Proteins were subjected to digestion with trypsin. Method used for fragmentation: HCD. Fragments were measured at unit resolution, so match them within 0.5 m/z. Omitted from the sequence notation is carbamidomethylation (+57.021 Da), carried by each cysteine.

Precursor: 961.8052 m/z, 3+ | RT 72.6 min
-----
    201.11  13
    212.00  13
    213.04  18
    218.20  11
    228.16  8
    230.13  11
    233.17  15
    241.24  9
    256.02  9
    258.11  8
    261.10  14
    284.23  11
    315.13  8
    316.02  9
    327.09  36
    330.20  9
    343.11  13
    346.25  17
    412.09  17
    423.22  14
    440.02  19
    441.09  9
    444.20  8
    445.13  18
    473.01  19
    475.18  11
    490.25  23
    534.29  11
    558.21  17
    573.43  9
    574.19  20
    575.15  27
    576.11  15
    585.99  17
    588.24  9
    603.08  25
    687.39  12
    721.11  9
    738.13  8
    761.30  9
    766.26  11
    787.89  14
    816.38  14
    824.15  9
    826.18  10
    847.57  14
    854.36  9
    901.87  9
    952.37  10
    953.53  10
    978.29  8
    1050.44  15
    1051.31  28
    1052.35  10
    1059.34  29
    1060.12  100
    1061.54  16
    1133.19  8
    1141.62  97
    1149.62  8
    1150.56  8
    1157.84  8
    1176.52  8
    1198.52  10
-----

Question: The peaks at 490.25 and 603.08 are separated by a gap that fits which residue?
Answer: That is a gap of 112.83, so it matches leucine or isoleucine (L/I) (residue mass 113.08).

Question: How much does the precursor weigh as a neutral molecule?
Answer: 2882.394 Da, found by subtracting 1.00728 from the m/z and multiplying the difference by 3.

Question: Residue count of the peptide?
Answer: Length: 25 residues.

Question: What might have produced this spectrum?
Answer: YPDNIYPNMETLEELTDRLMGGLAK
Confidence in the match: high, 99%
Other contenders: none close

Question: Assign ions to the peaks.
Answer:
mz,ion
218.20,y2
261.10,b2
445.13,y5
490.25,b4
558.21,y6-18
603.08,b5
761.30,y20^3
766.26,b6
824.15,y15^2
1059.34,y19^2
1061.54,y10